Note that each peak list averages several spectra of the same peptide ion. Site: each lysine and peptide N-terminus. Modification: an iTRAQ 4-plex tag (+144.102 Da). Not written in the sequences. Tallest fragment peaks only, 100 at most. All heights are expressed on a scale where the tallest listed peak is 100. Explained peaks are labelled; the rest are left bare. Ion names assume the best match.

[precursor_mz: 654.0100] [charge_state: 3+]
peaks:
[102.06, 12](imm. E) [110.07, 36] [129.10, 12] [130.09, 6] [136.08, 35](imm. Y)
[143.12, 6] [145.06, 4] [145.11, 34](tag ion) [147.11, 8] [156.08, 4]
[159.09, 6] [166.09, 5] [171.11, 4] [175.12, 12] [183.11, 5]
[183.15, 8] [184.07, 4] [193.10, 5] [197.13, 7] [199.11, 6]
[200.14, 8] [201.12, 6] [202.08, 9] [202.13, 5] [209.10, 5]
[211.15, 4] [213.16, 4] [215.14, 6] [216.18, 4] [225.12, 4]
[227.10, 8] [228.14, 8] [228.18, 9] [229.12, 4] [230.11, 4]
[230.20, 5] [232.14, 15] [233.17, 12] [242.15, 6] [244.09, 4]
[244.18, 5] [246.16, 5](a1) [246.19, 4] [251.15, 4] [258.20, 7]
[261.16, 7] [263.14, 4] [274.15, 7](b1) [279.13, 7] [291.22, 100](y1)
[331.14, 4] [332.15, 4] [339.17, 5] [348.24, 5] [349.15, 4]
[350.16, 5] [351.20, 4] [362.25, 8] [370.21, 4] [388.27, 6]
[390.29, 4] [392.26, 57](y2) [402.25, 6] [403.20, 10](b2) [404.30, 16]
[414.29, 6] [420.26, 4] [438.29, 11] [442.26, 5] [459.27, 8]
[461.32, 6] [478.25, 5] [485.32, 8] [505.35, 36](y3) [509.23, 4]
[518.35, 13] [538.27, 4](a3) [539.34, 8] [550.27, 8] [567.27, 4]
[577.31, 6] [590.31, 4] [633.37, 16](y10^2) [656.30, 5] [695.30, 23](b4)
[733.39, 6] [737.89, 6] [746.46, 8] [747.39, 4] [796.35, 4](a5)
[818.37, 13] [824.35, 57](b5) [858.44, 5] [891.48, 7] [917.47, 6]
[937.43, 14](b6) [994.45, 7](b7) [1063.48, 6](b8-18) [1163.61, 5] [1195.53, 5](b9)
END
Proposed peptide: EEYEEIGSNIFLTK
Assignment confidence: 0.99
Other candidates: none in contention
Calculated mass: 1959.0081 Da | Explained intensity: 44% | Bonds covered: 10 of 13

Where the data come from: Biological source: Plasmodium falciparum. The peptide ions were fragmented by HCD.